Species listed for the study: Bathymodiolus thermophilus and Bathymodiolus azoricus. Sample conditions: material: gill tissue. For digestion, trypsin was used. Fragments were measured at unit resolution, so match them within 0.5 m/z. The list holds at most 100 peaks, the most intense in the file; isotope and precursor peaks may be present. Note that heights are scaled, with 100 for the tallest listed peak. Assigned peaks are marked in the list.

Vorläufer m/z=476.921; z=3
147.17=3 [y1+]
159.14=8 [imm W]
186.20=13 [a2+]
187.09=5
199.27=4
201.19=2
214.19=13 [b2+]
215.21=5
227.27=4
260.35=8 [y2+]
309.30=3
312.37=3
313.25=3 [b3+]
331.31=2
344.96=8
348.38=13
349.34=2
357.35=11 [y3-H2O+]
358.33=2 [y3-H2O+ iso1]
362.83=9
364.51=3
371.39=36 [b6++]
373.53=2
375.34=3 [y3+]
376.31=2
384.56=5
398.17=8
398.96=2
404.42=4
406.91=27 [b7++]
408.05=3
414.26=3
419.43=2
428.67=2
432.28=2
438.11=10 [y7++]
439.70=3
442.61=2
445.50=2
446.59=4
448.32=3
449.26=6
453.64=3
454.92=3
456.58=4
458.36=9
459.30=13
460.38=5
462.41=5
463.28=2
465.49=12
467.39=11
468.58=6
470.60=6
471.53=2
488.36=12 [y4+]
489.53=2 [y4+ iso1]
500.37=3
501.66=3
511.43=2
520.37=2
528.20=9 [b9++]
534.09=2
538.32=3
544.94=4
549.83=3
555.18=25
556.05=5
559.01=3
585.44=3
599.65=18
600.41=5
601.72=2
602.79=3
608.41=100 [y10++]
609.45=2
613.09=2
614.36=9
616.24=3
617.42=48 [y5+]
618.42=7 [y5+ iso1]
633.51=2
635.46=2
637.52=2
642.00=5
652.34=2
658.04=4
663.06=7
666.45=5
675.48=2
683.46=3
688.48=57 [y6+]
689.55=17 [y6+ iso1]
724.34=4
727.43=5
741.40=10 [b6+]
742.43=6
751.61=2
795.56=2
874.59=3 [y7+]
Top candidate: NVVNQWAELDIK 99%
Mods: none | Share of listed intensity explained: 53% | Observed mass: 1427.741 Da | Stretches of unproven order: N1-V2, N4-Q5